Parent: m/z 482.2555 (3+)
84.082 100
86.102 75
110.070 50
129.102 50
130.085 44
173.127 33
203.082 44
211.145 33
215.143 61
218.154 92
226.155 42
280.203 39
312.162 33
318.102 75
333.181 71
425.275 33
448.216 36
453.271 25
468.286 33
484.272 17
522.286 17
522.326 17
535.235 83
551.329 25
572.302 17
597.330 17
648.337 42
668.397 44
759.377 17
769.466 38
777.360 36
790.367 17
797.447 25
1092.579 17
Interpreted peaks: Imm-K-NH3 (84.082), y2 (218.154), y5 (535.235), y3 (333.181), y1-H2O (129.102), y1-NH3 (130.085), b6 (668.397), b2 (226.155), y7 (777.360), b4 (468.286), b5-H2O (551.329), b7 (797.447)
First choice: PKIETVEISDDAK
Estimated confidence: 99%
Modified residues: none; Monoisotopic mass: 1443.7457 Da; Error: -0.7 ppm; Backbone bonds with an ion: 7 of 12; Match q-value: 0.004; Protein match: DNA-directed RNA polymerase subunit alpha (rpoA, P20429); Taxon: Bacillus subtilis; Order taken from the database: P1-K2, I3-E4, T5-V6, S9-D10, A12-K13

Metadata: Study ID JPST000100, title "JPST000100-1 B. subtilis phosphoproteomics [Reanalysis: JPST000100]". The biological source of the sample is Bacillus subtilis. Sample details: extract: phosphopeptide enrichment. The proteins had been digested by trypsin. Spectra were acquired on TripleTOF 5600.